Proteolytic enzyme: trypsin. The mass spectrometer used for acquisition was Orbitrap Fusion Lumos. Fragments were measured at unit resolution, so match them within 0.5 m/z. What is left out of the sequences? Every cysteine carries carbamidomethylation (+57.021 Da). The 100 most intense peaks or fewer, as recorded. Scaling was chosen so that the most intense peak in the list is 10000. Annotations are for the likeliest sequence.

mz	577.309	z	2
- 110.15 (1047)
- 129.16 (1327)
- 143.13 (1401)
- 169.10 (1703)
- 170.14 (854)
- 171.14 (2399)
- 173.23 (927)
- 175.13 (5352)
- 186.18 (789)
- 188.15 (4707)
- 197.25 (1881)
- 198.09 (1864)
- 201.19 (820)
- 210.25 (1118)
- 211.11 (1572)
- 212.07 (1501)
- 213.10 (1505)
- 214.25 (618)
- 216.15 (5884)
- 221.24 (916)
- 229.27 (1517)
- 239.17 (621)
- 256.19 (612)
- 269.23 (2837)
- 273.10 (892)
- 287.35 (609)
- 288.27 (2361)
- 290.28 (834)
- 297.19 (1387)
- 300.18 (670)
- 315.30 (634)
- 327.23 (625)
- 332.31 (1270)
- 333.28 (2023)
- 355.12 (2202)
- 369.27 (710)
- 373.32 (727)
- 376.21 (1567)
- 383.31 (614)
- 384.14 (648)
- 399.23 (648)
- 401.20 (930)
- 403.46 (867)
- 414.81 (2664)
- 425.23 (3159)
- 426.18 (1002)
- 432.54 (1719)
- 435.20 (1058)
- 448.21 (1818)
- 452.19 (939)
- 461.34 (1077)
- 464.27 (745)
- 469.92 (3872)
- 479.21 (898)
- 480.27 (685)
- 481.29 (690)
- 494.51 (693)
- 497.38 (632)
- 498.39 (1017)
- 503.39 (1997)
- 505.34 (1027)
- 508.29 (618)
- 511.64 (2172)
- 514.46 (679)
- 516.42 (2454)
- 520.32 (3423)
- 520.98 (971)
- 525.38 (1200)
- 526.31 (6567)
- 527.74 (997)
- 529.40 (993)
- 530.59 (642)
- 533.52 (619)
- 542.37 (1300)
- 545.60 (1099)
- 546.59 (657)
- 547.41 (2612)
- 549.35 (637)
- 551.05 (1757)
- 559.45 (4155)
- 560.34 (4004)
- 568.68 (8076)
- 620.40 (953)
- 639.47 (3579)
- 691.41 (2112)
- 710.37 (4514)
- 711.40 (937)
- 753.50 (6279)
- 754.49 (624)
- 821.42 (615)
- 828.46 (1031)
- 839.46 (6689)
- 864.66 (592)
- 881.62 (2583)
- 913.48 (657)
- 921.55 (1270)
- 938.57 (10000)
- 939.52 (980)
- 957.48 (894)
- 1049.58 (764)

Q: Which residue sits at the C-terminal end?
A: Arginine [R].

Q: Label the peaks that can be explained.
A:
  175.13 y1
  288.27 y2
  425.23 y3
  526.31 y4
  639.47 y5
  753.50 y6
  881.62 y7
  938.57 y8
  469.92 y8^2
  520.32 y9^2
  216.15 b2
  273.10 b3
  401.20 b4
  508.29 y4-H2O
  921.55 y8-NH3
  256.19 b3-NH3
  383.31 b4-H2O
  384.14 b4-NH3
  497.38 b5-H2O
  188.15 a2
  373.32 a4
  568.68 parent-H2O^2
  110.15 imm. H
  426.18 y3 iso1
  754.49 y6 iso1
  939.52 y8 iso1

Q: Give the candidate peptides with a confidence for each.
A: NTGQNLTHLR, probability 0.99

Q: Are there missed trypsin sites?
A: None.

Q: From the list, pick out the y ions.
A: y1, y2, y3, y4, y5, y6, y7, y8 and y9.

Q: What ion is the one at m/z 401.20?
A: m/z 401.20: b4, the first 4 residues (NTGQ), charge 1+.

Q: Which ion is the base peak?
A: m/z 938.57 is due to y8, that is, the last 8 residues (GQNLTHLR), charge 1+.